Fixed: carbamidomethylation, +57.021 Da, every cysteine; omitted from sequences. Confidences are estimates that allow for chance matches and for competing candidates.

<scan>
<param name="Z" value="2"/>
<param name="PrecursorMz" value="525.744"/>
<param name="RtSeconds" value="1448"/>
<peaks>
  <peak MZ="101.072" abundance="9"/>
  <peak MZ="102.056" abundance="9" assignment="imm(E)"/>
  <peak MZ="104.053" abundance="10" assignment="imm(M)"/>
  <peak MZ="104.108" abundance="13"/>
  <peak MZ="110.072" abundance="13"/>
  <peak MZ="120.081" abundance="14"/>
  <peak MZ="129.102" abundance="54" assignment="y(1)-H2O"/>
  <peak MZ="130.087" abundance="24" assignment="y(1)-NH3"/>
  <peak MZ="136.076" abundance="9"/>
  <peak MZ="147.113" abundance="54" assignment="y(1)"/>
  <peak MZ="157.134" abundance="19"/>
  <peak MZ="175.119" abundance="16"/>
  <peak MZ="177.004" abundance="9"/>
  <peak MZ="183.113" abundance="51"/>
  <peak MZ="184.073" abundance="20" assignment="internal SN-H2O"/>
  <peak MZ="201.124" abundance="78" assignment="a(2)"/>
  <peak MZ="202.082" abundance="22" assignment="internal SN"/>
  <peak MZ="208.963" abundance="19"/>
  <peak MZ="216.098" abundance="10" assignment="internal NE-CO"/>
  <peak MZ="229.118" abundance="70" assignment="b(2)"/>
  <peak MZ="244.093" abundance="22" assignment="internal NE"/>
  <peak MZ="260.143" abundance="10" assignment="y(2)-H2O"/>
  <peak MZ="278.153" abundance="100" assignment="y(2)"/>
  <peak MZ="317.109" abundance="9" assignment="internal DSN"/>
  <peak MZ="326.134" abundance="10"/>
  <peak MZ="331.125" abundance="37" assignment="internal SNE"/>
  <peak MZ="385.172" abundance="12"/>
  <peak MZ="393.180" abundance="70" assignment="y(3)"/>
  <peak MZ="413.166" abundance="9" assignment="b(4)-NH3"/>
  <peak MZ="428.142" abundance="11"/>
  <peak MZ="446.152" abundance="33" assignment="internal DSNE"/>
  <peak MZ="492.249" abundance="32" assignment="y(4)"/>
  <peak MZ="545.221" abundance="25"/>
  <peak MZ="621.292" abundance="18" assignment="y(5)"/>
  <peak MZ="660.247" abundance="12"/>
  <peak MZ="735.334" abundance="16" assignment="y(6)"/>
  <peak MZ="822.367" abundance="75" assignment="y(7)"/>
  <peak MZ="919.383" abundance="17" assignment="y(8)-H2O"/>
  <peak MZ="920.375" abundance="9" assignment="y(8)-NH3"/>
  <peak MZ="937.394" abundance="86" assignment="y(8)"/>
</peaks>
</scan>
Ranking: {"IDSNEVDMK": "99%"}
Mods: none
Molecular formula: C42H71N11O18S
Calculated mass: 1049.4699 Da
Matched intensity: 79%
Observed mass: 1049.473 Da

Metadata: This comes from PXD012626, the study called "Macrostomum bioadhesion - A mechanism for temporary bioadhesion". Sample from Macrostomum lignano. Digestion was done with trypsin. MS instrument: Q Exactive | fragmentation: HCD.